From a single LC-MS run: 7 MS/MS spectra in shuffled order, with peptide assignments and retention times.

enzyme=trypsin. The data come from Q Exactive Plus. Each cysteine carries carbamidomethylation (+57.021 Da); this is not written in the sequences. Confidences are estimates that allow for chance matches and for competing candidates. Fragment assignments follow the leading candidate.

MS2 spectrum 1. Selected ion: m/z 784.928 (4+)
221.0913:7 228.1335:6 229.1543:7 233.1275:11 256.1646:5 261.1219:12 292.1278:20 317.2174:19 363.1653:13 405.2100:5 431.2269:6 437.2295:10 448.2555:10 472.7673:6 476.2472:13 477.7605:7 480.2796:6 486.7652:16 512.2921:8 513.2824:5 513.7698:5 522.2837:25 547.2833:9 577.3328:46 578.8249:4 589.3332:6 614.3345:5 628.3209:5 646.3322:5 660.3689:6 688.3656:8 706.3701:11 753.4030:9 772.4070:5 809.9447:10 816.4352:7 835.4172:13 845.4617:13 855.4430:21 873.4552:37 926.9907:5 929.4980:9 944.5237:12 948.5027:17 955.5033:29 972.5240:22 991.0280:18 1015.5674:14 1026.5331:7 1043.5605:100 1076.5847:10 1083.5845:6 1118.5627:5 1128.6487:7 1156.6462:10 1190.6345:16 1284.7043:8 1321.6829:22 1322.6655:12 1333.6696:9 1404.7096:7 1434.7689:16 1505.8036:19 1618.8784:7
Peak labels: 317.2174 [y3+ +LGK], 480.2796 [y4+ +Y], 577.3328 [y5+ +P], 706.3701 [y6+ +E], 835.4172 [y7+ +E], 948.5027 [y8+ +L], 1076.5847 [y9+ +K], 1190.6345 [y10+ +N], 1321.6829 [y11+ +M], 1434.7689 [y12+ +L], 1505.8036 [y13+ +A], 753.4030 [y13++], 1618.8784 [y14+ +L], 809.9447 [y14++], 845.4617 [y15++ +A], 926.9907 [y16++ +Y], 955.5033 [y17++ +G], 991.0280 [y18++ +A], 228.1335 [b2+ +NL], 512.2921 [b4+ +QR], 772.4070 [b6+ +PY], 873.4552 [b7+ +T], 437.2295 [b7++], 972.5240 [b8+ +V], 486.7652 [b8++], 1043.5605 [b9+ +A], 522.2837 [b9++], 1156.6462 [b10+ +I], 578.8249 [b10++], 1284.7043 [b12+ +AG], 688.3656 [y6-H2O+], 855.4430 [b7-H2O+], 477.7605 [b8-H2O++], 1026.5331 [b9-NH3+], 513.2824 [b9-H2O++], 513.7698 [b9-NH3++], 944.5237 [a8+], 1015.5674 [a9+], 1128.6487 [a10+], 221.0913 [int(GY)], 233.1275 [int(PY-CO)], 256.1646 [int(AIA)], 261.1219 [int(PY)], 292.1278 [int(AGY)], 363.1653 [int(AGYA)], 405.2100 [int(IAGY)], 431.2269 [int(PYLG)]
Putative IDs: {"NLQRPYTVAIAGYALALMNKLEEPYLGK": "almost certain, 99%"}
Eluted at 165.9 min

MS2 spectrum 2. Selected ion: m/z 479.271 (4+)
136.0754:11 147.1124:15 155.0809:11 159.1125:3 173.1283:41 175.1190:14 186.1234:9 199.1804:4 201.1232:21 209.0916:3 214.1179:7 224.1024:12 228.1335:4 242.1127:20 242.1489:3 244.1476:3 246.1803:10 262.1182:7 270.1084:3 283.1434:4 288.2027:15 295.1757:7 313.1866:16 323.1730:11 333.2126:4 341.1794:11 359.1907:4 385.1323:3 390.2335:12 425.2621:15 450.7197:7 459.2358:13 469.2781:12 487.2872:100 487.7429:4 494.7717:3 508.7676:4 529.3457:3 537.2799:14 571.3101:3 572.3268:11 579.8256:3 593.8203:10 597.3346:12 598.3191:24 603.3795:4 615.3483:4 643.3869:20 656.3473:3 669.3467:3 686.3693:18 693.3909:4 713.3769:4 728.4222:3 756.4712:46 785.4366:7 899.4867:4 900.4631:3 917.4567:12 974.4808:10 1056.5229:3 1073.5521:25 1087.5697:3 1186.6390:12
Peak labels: 147.1124 [y1+ +K], 246.1803 [y2+ +V], 333.2126 [y3+ +S], 390.2335 [y4+ +G], 487.2872 [y5+ +P], 244.1476 [y5++], 615.3483 [y6+ +Q], 728.4222 [y7+ +I], 656.3473 [b5+], 917.4567 [b7+ +FN], 459.2358 [b7++], 508.7676 [b8++ +V], 1073.5521 [b9+ +G], 537.2799 [b9++], 1186.6390 [b10+ +L], 593.8203 [b10++], 469.2781 [y5-H2O+], 597.3346 [y6-H2O+], 598.3191 [y6-NH3+], 450.7197 [b7-NH3++], 1056.5229 [b9-NH3+], 155.0809 [int(PG)], 186.1234 [int(NV-CO)], 214.1179 [int(NV)], 224.1024 [int(PGS-H2O)], 242.1127 [int(PGS)], 242.1489 [int(IQ)], 262.1182 [int(FN)], 341.1794 [int(PGSV)], 136.0754 [Y immonium]
Putative IDs: {"KVHQYFNVGLIQPGSVK": "almost certain, 99%"}
Eluted at 99.0 min

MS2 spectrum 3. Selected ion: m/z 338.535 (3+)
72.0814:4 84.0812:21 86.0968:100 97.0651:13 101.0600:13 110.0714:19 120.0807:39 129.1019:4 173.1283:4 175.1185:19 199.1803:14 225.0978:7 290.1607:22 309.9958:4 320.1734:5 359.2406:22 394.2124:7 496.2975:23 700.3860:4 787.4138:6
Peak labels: 175.1185 [y1+ +R], 359.2406 [y3+ +AL], 496.2975 [y4+ +H], 700.3860 [y6+ +GF], 787.4138 [y7+ +S], 394.2124 [y7++], 199.1803 [a2+], 86.0968 [L/I immonium], 110.0714 [H immonium], 120.0807 [F immonium]
Putative IDs: {"LLSGFHALR": "almost certain, 99%"}
Eluted at 77.5 min

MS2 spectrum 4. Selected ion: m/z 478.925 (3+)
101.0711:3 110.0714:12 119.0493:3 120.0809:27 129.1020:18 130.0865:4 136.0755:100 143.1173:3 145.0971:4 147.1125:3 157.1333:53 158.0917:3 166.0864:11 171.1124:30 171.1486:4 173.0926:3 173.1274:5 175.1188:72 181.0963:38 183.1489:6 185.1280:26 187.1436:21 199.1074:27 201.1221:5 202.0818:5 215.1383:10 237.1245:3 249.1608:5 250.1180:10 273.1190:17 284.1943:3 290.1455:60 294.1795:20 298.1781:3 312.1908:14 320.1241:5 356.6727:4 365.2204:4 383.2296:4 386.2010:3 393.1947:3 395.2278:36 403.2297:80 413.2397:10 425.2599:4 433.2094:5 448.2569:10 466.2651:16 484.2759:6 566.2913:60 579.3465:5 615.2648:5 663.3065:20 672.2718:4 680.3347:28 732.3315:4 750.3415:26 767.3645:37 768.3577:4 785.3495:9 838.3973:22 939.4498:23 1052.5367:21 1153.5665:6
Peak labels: 175.1188 [y1+ +R], 290.1455 [y2+ +D], 403.2297 [y3+ +L], 566.2913 [y4+ +Y], 680.3347 [y5+ +N], 767.3645 [y6+ +S], 838.3973 [y7+ +A], 939.4498 [y8+ +T], 1052.5367 [y9+ +L], 185.1280 [b2+ +LA], 383.2296 [b4+ +PT], 158.0917 [y1-NH3+], 273.1190 [y2-NH3+], 386.2010 [y3-NH3+], 663.3065 [y5-NH3+], 750.3415 [y6-NH3+], 365.2204 [b4-H2O+], 579.3465 [b6-H2O+], 157.1333 [a2+], 145.0971 [int(TA-CO)], 171.1124 [int(PT-CO)], 173.0926 [int(TA)], 181.0963 [int(PT-H2O)], 187.1436 [int(TL-CO)], 199.1074 [int(PT)], 202.0818 [int(SN)], 215.1383 [int(TL)], 294.1795 [int(PTL-H2O)], 312.1908 [int(PTL)], 413.2397 [int(PTLT)], 484.2759 [int(PTLTA)], 136.0755 [Y immonium]
Putative IDs: {"LAPTLTASNYLDR": "almost certain, 99%"}
Eluted at 96.3 min

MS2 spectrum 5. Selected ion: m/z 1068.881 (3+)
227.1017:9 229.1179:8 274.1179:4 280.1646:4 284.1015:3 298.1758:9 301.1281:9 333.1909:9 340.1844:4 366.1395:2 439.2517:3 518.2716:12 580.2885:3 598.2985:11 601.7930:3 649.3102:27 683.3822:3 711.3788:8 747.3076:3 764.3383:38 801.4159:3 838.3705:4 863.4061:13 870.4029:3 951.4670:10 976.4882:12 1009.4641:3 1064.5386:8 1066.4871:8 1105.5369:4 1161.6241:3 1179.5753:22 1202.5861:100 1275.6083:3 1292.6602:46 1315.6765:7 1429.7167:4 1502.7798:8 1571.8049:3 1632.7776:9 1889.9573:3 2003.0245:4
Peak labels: 333.1909 [y2+ +WK], 518.2716 [y4+ +GQ], 649.3102 [y5+ +M], 764.3383 [y6+ +N(+0.98)], 863.4061 [y7+ +V], 976.4882 [y8+ +L], 1105.5369 [y9+ +E], 1202.5861 [y10+ +P], 601.7930 [y10++], 1315.6765 [y11+ +I], 1429.7167 [y12+ +N], 229.1179 [b2+ +DI], 1009.4641 [b9+], 1066.4871 [b10+ +G], 1179.5753 [b11+ +I], 1292.6602 [b12+ +L], 1502.7798 [b14+ +PL], 1889.9573 [b17+ +SWN], 2003.0245 [b18+ +I], 747.3076 [y6-NH3+], 1571.8049 [b15-H2O+], 227.1017 [int(PE)], 274.1179 [int(SW)], 280.1646 [int(PLS-H2O)], 298.1758 [int(PLS)], 301.1281 [int(WN)], 340.1844 [int(IPE)], 439.2517 [int(PELV)], 598.2985 [int(PLSWN)], 711.3788 [int(PLSWNI)]
Putative IDs: {"DILSSNNQHGILPLSWNIPELVN(+0.98)MGQWK": "almost certain, 99%"}
Eluted at 164.1 min

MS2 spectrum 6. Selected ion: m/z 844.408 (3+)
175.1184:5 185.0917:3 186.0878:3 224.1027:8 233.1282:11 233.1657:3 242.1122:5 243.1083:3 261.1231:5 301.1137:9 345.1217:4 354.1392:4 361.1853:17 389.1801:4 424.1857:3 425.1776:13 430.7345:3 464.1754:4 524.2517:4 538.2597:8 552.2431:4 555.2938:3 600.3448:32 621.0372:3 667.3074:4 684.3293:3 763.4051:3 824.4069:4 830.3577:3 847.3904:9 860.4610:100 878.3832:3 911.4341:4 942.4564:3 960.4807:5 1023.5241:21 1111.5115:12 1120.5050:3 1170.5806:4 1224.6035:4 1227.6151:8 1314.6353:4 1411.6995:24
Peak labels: 175.1184 [y1+ +R], 600.3448 [y5+], 763.4051 [y6+ +Y], 860.4610 [y7+ +P], 430.7345 [y7++], 1023.5241 [y8+ +Y], 1170.5806 [y9+ +F], 1227.6151 [y10+ +G], 1314.6353 [y11+ +S], 1411.6995 [y12+ +P], 186.0878 [b2+ +QG], 243.1083 [b3+ +G], 684.3293 [b7+], 847.3904 [b8+ +Y], 960.4807 [b9+ +L], 1120.5050 [b10+ +C], 354.1392 [b4-NH3+], 425.1776 [b5-NH3+], 538.2597 [b6-NH3+], 667.3074 [b7-NH3+], 185.0917 [int(PS)], 224.1027 [int(PSG-H2O)], 233.1282 [int(YP-CO)], 242.1122 [int(PSG)], 261.1231 [int(YP)], 345.1217 [int(CPS)], 389.1801 [int(PSGF)], 424.1857 [int(YPY)], 552.2431 [int(PSGFY)]
Putative IDs: {"QGGQALEYLCPSGFYPYPVQTR": "almost certain, 99%"}
Eluted at 138.2 min

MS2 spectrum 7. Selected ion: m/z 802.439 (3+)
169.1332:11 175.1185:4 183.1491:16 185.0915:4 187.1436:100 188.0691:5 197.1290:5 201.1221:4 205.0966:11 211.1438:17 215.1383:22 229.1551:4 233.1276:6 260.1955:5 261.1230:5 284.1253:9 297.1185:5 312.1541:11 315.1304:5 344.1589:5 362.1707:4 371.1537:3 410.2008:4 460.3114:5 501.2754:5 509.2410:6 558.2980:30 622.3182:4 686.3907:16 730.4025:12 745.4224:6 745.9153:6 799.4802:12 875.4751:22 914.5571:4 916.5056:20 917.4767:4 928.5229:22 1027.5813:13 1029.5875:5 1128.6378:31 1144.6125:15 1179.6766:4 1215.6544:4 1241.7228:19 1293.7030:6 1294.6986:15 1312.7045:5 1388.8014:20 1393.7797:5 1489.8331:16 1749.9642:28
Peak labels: 175.1185 [y1+ +R], 501.2754 [y4+ +PTQ], 558.2980 [y5+ +G], 686.3907 [y6+ +K], 799.4802 [y7+ +I], 928.5229 [y8+ +E], 1027.5813 [y9+ +V], 1128.6378 [y10+ +T], 1241.7228 [y11+ +I], 1388.8014 [y12+ +F], 1489.8331 [y13+ +T], 745.4224 [y13++], 1749.9642 [y15+ +PY], 875.4751 [y15++], 215.1383 [b2+ +TI], 197.1290 [b2-H2O+], 187.1436 [a2+], 183.1491 [int(PL-CO)], 185.0915 [int(SP)], 201.1221 [int(IS)], 211.1438 [int(PL)], 233.1276 [int(PY-CO)], 261.1230 [int(PY)], 344.1589 [int(PYT-H2O)], 362.1707 [int(PYT)], 509.2410 [int(PYTF)], 622.3182 [int(PYTFI)]
Putative IDs: {"TISGSPLPYTFITVEIKGPTQR": "almost certain, 99%"}
Eluted at 145.3 min